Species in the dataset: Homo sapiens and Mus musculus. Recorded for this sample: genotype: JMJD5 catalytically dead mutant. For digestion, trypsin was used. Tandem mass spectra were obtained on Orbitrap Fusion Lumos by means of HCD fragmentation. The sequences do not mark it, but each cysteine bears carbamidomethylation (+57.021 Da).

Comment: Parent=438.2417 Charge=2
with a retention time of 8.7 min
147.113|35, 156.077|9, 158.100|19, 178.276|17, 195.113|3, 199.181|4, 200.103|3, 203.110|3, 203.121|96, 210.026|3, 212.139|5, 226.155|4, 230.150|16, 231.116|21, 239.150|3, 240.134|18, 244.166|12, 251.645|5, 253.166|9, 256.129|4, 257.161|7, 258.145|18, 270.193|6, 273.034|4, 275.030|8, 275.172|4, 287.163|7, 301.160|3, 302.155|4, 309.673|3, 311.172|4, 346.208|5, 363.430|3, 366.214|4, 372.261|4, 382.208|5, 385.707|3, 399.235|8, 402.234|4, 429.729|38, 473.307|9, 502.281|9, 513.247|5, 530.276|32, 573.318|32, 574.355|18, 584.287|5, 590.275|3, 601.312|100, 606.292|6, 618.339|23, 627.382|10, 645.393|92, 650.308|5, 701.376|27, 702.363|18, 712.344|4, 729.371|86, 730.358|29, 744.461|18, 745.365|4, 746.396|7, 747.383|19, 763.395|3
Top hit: LREMAQK (confidence 0.99)
Modified residues: none; Formula: C36H66N12O11S; Precursor mass error: -0.7 ppm; Share of listed intensity explained: 45%; Bond coverage: 5 of 6; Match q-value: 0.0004; Residues the ladder does not order: L1-R2
Peak identities: 601.312 -> b5, 729.371 -> b6, 429.729 -> prec-NH3²⁺, 147.113 -> y1, 530.276 -> b4, 573.318 -> a5, 701.376 -> a6, 258.145 -> y2-NH3, 502.281 -> a4, 253.166 -> b2-NH3, 399.235 -> b3, 257.161 -> y2-H2O, 270.193 -> b2, 606.292 -> y5, 346.208 -> y3, 382.208 -> b3-NH3, 584.287 -> b5-NH3, 513.247 -> b4-NH3, 275.172 -> y2, 712.344 -> b6-NH3, 745.365 -> y6-NH3, 301.160 -> b5²⁺
Likely also present: MVATTKPK/2 at m/z 438.26, with 231.116 -> b2, 244.166 -> y2, 302.155 -> b3, 372.261 -> y3, 473.307 -> y4, 574.355 -> y5, 645.393 -> y6, 744.461 -> y7